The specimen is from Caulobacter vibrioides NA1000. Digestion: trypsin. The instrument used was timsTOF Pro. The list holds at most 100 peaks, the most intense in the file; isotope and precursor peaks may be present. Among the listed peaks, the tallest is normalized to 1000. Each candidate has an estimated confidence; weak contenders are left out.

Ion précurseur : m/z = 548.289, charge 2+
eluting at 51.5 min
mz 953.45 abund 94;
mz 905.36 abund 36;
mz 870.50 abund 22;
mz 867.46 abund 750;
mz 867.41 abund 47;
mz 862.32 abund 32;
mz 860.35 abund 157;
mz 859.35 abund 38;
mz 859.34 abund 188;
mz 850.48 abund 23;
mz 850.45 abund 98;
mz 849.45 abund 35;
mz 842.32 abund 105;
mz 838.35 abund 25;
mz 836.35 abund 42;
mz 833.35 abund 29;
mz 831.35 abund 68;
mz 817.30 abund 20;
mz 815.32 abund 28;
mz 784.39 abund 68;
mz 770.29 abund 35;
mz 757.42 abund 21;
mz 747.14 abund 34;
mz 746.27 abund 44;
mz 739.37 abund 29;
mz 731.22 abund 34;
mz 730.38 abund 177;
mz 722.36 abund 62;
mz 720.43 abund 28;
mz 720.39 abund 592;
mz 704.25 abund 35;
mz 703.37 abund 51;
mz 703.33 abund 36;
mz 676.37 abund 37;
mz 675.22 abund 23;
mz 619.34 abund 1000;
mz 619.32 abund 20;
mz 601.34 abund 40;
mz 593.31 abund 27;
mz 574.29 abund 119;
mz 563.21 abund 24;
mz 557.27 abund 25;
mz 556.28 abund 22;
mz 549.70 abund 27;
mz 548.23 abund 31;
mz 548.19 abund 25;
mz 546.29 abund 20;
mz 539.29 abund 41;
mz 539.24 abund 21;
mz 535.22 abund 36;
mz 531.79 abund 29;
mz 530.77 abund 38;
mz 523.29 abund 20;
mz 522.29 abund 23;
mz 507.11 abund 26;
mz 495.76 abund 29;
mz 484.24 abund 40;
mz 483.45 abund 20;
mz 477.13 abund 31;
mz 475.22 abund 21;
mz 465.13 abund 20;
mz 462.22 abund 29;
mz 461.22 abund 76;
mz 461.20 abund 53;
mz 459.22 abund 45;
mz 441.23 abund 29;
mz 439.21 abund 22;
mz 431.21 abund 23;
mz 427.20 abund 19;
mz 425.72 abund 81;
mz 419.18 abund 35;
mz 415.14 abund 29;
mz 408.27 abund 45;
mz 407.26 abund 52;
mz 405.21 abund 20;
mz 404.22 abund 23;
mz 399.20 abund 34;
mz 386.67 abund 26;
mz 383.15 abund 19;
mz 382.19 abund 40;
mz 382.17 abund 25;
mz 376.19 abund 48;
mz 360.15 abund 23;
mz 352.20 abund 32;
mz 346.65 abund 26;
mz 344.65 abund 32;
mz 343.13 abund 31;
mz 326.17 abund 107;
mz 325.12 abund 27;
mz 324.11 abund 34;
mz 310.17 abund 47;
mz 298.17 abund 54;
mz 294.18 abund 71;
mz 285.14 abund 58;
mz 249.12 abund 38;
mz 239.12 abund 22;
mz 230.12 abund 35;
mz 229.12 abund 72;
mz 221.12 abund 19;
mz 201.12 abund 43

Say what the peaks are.
* 294.18 = y2
* 407.26 = y3
* 522.29 = y4
* 619.34 = y5
* 310.17 = y5++
* 720.39 = y6
* 867.46 = y7
* 229.12 = b2
* 376.19 = b3
* 574.29 = b5
* 601.34 = y5-H2O
* 703.37 = y6-NH3
* 849.45 = y7-H2O
* 425.72 = y7-NH3++
* 459.22 = b4-H2O
* 784.39 = b7-H2O
* 201.12 = a2
* 249.12 = internal-FT
* 326.17 = internal-PDL
* 461.20 = internal-FTPD

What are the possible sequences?
DLFTPDLFK
Posterior probability: 0.99

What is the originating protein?
Protein-L-isoaspartate O-methyltransferase (pcm, B8GX51), residues 43 to 51.

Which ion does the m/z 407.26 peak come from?
At m/z 407.26: y3, corresponding to the last 3 residues (LFK), charge 1+.